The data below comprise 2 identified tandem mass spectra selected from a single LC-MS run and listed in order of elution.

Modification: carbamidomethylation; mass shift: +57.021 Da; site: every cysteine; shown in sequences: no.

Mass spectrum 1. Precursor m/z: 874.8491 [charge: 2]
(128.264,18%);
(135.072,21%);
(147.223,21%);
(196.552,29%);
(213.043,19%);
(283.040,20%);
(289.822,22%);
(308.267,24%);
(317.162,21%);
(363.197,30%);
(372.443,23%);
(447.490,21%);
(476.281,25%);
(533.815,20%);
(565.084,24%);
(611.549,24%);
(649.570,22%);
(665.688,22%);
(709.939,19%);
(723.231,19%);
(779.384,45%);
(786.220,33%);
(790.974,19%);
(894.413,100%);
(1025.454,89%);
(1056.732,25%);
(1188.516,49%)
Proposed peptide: EDDNSYMDSSEITSR (highly likely)
Chemical formula: C68H105N19O33S
Monoisotopic mass: 1747.6843 Da
Cleavages seen: 6 of 14
Fragment assignments:
* 363.197 = y3
* 476.281 = y4
* 779.384 = y7
* 894.413 = y8
* 1025.454 = y9
* 1188.516 = y10

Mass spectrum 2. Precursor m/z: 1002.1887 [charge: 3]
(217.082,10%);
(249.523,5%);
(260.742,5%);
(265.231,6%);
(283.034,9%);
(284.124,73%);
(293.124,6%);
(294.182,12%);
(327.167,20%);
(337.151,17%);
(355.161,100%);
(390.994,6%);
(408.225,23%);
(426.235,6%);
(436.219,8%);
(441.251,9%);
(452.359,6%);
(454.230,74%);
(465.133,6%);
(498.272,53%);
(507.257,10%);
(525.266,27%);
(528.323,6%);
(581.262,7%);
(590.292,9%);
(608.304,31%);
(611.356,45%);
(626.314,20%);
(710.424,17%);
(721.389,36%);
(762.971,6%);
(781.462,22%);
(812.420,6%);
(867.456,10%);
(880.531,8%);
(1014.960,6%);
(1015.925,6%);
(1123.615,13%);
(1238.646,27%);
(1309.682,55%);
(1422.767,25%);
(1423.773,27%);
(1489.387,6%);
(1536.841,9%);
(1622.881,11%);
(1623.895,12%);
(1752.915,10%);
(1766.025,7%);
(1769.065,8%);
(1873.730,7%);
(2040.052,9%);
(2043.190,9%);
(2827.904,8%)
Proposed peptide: [Formyl]-TGPAVATLAGVSEAESLIADNEVAVIGFFK (highly likely)
Chemical formula: C135H214N32O45
Monoisotopic mass: 3003.5441 Da
Cleavages seen: 18 of 29
Species: Sparus aurata
Fragment assignments:
* 217.082 = internal SE
* 284.124 = b3
* 294.182 = y2
* 327.167 = a4
* 337.151 = b4-H2O
* 355.161 = b4
* 426.235 = a5
* 436.219 = b5-H2O
* 441.251 = y3
* 454.230 = b5
* 498.272 = y4
* 507.257 = b6-H2O
* 525.266 = b6
* 608.304 = b7-H2O
* 611.356 = y5
* 626.314 = b7
* 710.424 = y6
* 721.389 = b8-H2O
* 781.462 = y7
* 867.456 = b10
* 880.531 = y8
* 1123.615 = y10
* 1238.646 = y11
* 1309.682 = y12
* 1422.767 = y13
* 1423.773 = y13 13C
* 1622.881 = y15
* 1623.895 = y15 13C

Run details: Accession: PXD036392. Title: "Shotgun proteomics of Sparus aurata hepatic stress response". The sample comes from Sparus aurata. The proteins underwent trypsin digestion. Recorded on Q Exactive.